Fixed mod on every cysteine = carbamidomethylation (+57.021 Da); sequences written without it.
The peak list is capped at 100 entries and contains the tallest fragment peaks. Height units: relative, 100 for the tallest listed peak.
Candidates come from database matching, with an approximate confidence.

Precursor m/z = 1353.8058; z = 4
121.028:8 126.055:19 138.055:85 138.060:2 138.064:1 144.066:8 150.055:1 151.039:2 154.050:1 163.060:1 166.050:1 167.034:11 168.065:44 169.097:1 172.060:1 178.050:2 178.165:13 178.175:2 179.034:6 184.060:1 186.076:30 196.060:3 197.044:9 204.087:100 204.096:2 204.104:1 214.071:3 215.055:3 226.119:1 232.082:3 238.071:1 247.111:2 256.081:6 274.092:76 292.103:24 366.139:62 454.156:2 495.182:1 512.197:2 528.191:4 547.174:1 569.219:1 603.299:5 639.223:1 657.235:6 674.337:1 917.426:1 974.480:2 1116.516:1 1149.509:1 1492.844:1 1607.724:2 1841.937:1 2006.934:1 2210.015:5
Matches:
1. AVISMLNETMNEAPEETK carrying about 3405 Da of N-glycan of unsettled composition (prob. 90%)
Neutral mass: 5411.194 Da
Peak annotations: 603.299 (y5), 674.337 (y6), 917.426 (y8), 1149.509 (y10), 138.055 (HexNAc fragment oxonium), 144.066 (HexNAc fragment oxonium), 168.065 (HexNAc-2H2O oxonium), 186.076 (HexNAc-H2O oxonium), 204.087 (HexNAc oxonium), 274.092 (NeuAc-H2O oxonium), 292.103 (NeuAc oxonium), 366.139 (HexHexNAc oxonium), 512.197 (HexHexNAcFuc oxonium), 528.191 (Hex2HexNAc oxonium), 657.235 (HexHexNAcNeuAc oxonium), 2006.934 (Y0), 2210.015 (Y1), 169.097 (int AP)

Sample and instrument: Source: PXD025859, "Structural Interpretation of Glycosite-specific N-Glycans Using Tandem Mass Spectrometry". Experimental condition: organism: Mus musculus; material: brain; treatment: untreated; extract: C18 desalting, MAX then HILIC glycopeptide enrichment. The protein sample was treated with trypsin for digestion. Recorded with HCD fragmentation (instrument: Orbitrap Fusion Lumos).